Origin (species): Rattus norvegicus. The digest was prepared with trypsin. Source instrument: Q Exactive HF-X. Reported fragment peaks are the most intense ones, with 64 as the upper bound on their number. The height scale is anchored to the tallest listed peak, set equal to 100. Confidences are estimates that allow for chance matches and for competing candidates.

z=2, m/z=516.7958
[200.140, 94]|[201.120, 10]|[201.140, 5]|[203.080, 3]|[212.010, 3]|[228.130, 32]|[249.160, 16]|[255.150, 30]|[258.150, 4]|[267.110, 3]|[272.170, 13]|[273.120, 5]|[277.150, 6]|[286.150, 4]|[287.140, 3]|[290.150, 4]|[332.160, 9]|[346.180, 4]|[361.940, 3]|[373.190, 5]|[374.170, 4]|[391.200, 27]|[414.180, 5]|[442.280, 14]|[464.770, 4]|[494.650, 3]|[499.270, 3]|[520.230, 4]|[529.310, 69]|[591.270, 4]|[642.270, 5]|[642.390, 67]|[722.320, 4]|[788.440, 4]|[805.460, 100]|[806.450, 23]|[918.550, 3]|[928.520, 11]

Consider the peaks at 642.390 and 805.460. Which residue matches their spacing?
Gap: 163.070 | Match: tyrosine (Y) | Residue mass: 163.063

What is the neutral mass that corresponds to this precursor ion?
The neutral mass is 1031.577 Da, from (m/z − 1.00728) × 2.

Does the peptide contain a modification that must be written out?
Nope.

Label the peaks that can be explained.
y2 +PR (272.170), y4 +GL (442.280), y5 +S (529.310), y6 +I (642.390), y7 +Y (805.460), y8 +L (918.550), b2 +NL (228.130), b3 +Y (391.200), y2-NH3 (255.150), y7-NH3 (788.440), b3-H2O (373.190), b3-NH3 (374.170), a2 (200.140)

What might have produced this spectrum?
- NLYISGLPR | 99%

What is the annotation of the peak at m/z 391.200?
The signal at m/z 391.200 is annotated b3: the first 3 residues (NLY), charge 1+.